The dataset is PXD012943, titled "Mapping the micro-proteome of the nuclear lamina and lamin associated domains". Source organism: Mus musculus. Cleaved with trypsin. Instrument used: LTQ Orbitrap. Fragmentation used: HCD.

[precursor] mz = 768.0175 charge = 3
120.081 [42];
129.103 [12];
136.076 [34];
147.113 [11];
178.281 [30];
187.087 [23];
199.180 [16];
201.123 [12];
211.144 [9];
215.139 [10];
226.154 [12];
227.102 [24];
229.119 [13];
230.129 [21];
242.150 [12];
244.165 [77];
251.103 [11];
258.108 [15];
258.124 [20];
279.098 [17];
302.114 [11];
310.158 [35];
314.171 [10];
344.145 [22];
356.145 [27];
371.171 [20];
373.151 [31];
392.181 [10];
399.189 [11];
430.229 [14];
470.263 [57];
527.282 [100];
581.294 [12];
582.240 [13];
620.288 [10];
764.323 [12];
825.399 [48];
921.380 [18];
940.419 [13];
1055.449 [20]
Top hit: AWDIDYLQEIDDPEEPEPK
Est. probability: 99%
Modifications: none | Theoretical neutral mass: 2301.0325 Da | Precursor error: -0.8 ppm | Explained intensity: 50% | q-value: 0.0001 | Protein's organism: Mus musculus
Assigned peaks:
120.081 [42] "unassigned";
129.103 [12] "y1-H2O";
136.076 [34] "Y immonium";
147.113 [11] "y1";
178.281 [30] "unassigned";
187.087 [23] "unassigned";
199.180 [16] "unassigned";
201.123 [12] "unassigned";
211.144 [9] "unassigned";
215.139 [10] "unassigned";
226.154 [12] "y2-H2O";
227.102 [24] "unassigned";
229.119 [13] "unassigned";
230.129 [21] "a2";
242.150 [12] "unassigned";
244.165 [77] "y2";
251.103 [11] "unassigned";
258.108 [15] "unassigned";
258.124 [20] "b2";
279.098 [17] "unassigned";
302.114 [11] "unassigned";
310.158 [35] "unassigned";
314.171 [10] "unassigned";
344.145 [22] "internal DID";
356.145 [27] "internal PEE";
371.171 [20] "unassigned";
373.151 [31] "b3";
392.181 [10] "internal IDY";
399.189 [11] "unassigned";
430.229 [14] "unassigned";
470.263 [57] "y4";
527.282 [100] "unassigned";
581.294 [12] "y5-H2O";
582.240 [13] "internal PEEPE";
620.288 [10] "unassigned";
764.323 [12] "b6";
825.399 [48] "y7";
921.380 [18] "unassigned";
940.419 [13] "y8";
1055.449 [20] "y9"